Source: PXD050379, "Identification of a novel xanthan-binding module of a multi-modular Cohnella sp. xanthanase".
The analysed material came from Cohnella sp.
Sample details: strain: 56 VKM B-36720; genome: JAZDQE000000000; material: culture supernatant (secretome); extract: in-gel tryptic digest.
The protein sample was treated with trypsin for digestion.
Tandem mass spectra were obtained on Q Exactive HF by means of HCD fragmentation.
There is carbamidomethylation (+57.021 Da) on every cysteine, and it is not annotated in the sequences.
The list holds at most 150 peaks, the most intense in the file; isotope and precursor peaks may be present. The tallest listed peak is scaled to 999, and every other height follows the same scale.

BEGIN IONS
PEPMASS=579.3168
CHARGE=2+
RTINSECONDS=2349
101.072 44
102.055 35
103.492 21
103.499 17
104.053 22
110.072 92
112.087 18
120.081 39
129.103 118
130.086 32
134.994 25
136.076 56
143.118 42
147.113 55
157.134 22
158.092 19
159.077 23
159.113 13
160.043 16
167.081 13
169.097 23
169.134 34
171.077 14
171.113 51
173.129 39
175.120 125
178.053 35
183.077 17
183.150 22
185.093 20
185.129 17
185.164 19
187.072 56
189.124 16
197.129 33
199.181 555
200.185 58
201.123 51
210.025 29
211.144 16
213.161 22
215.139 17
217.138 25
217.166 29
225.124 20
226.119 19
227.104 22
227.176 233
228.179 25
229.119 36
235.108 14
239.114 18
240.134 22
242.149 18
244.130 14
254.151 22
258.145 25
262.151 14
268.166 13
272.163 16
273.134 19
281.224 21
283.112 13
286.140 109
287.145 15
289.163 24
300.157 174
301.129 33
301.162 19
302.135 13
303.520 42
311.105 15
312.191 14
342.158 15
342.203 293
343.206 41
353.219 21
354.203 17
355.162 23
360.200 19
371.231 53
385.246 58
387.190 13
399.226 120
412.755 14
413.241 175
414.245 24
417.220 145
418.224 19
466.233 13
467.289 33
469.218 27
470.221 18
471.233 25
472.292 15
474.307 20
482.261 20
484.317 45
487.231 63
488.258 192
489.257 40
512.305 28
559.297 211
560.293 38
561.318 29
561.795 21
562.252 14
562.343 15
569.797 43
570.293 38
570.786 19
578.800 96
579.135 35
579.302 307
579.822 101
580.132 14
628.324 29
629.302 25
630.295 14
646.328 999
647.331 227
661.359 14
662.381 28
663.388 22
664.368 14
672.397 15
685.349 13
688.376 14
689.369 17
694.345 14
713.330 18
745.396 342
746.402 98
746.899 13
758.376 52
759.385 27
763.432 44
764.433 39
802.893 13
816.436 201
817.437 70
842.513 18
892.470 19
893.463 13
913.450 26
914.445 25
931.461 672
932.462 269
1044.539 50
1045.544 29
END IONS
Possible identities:
* LLDAVSAAGANR (99%)
Modified residues: none
Calculated monoisotopic mass: 1156.6200 Da
Error: -0.9 ppm
Share of listed intensity explained: 67%
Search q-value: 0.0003
From protein: SIMPL domain-containing protein (KB449_27935, A0ABT6TPN0)
Location: 148-159
Precursor neutral mass: 1156.619 Da
Peaks accounted for:
112.087	immonium R-NH3
143.118	int AV-CO
158.092	y(1)-NH3
159.077	int SA
171.113	int AV
175.120	y(1)
187.072	int DA
199.181	a(2)
200.185	a(2)+i
201.123	int LD-CO
227.176	b(2)
228.179	b(2)+i
229.119	int LD
240.134	int AVS-H2O
258.145	int AVS
286.140	int DAV
287.145	int DAV+i
289.163	y(2)
300.157	int LDA
301.162	int LDA+i
342.203	b(3)
343.206	b(3)+i
360.200	y(3)
385.246	a(4)
399.226	int LDAV
413.241	b(4)
414.245	b(4)+i
417.220	y(4)
418.224	y(4)+i
466.233	y(10)^2
471.233	y(5)-NH3
484.317	a(5)
488.258	y(5)
512.305	b(5)
559.297	y(6)
629.302	y(7)-NH3
646.328	y(7)
647.331	y(7)+i
745.396	y(8)
746.402	y(8)+i
816.436	y(9)
817.437	y(9)+i
913.450	y(10)-H2O
931.461	y(10)
932.462	y(10)+i
1044.539	y(11)
1045.544	y(11)+i